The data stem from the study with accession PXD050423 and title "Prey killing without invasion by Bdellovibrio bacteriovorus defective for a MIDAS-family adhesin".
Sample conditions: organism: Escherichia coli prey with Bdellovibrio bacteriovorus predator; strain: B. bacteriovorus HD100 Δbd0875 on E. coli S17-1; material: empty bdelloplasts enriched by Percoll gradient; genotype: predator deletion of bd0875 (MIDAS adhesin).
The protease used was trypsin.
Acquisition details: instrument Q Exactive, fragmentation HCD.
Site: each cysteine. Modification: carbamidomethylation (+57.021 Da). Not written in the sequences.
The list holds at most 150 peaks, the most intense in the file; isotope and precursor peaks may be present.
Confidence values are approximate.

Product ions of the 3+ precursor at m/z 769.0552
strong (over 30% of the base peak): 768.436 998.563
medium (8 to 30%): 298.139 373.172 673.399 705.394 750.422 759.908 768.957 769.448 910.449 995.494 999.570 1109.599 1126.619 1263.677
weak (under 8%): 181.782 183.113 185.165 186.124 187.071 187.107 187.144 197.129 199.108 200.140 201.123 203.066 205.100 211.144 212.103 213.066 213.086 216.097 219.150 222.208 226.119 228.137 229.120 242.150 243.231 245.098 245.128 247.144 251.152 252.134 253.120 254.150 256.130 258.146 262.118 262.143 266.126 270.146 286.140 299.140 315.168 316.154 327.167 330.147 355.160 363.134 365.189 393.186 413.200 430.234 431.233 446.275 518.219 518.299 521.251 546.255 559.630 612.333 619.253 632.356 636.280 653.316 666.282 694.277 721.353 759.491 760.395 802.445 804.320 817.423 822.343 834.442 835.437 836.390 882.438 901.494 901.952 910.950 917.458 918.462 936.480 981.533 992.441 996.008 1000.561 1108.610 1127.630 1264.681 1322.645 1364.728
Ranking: {"DSIGLGEDGPTHQPVEQVASLR": 0.99}
Elemental formula: C97H157N29O36 | Share of listed intensity explained: 49% | Bond coverage: 14 of 21 | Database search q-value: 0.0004 | Residues the ladder does not order: D1-S2, G6-E7, G9-P10, Q17-V18, A19-R22
Annotation: 998.563 = y9, 999.570 = y9 iso1, 1126.619 = y10, 910.449 = y17²⁺, 995.494 = y19²⁺, 1263.677 = y11, 298.139 = b3-H2O, 1109.599 = y10-NH3, 373.172 = b4, 759.908 = y14²⁺, 673.399 = y6, 226.119 = internal QP, 1127.630 = y10 iso1, 910.950 = y17²⁺ iso1, 802.445 = y7, 197.129 = internal PV, 446.275 = y4, 355.160 = b4-H2O, 266.126 = internal HQ, 981.533 = y9-NH3, 1264.681 = y11 iso1, 203.066 = b2, 258.146 = internal SIG, 1108.610 = y10-H2O, 299.140 = b3-H2O iso1, 901.952 = y17-NH3²⁺, 817.423 = y15²⁺, 1364.728 = y12, 256.130 = internal GPT, 183.113 = internal SI-H2O, 228.137 = internal QV, 901.494 = y8, 632.356 = y11²⁺, 187.071 = internal GE, 199.108 = internal PT, 393.186 = internal GPTH, 316.154 = b3, 229.120 = internal VE, 200.140 = internal QV-CO, 201.123 = internal SI